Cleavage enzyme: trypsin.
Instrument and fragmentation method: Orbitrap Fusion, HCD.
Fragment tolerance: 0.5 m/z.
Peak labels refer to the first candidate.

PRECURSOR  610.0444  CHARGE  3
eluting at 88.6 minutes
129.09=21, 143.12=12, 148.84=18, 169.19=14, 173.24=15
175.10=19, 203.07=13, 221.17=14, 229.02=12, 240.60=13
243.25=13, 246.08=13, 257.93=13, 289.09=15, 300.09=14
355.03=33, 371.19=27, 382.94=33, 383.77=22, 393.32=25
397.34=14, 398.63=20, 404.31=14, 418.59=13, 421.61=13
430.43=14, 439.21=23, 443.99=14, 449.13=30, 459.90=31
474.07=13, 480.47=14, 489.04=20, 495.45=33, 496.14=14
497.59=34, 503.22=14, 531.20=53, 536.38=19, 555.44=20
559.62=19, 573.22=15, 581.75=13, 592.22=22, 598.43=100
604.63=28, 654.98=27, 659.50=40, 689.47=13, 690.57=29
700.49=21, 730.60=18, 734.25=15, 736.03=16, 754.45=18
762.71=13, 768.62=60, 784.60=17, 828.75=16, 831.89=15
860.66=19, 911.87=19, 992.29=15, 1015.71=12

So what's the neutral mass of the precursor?
First m/z − 1.00728, then × 3: 1827.111 Da.

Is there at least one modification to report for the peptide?
None.

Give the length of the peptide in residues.
18 amino acid residues.

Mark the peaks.
175.10 y1, 246.08 y2, 430.43 y4, 598.43 y6, 768.62 y8, 480.47 b4, 690.57 b6, 459.90 b8++, 495.45 b9++, 531.20 b10++, 559.62 b11++

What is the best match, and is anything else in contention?
1. RILPPLLDAAGLPALAAR [near certain, 99%]

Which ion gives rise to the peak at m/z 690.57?
That peak, m/z 690.57, is b6: the first 6 residues (RILPPL), charge 1+.

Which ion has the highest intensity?
The ion observed at m/z 598.43 is y6. It represents the last 6 residues (PALAAR), charge 1+.

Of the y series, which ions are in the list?
y1, y2, y4, y6 and y8.